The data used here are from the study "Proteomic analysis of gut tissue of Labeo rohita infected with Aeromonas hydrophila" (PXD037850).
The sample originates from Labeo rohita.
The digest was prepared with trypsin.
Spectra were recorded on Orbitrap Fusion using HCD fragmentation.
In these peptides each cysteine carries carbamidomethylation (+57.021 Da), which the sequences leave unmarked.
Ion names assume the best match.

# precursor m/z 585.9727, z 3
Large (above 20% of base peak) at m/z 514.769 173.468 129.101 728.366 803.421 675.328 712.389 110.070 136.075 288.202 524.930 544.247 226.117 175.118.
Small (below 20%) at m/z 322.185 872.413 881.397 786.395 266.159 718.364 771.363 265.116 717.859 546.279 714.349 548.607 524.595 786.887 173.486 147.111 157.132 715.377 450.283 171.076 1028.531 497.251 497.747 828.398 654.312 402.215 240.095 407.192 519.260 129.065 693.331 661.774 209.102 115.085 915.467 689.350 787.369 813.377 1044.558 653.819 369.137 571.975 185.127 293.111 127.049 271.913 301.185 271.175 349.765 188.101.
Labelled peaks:
ion	m/z
y1	175.118
y2	288.202
y4	546.279
y5	675.328
y6	803.421
y6++	402.215
y8	1028.531
y8++	514.769
y10++	653.819
y11++	717.859
y12++	786.395
y12+++	524.595
b2	185.127
b3	322.185
b4	450.283
b6	728.366
y2-NH3	271.175
a2	157.132
int. AH	209.102
int. PQ	226.117
int. HK	266.159
int. KYD	407.192
int. HKYD	544.247
imm(H)	110.070
imm(Y)	136.075
y12+++ isotope	524.930
y11++ isotope	718.364
Peptide: LAHKYDPQKEEELR
Match probability: 0.99
Precursor error: +0.6 ppm | Matched intensity: 55% | Bond coverage: 9 of 13 | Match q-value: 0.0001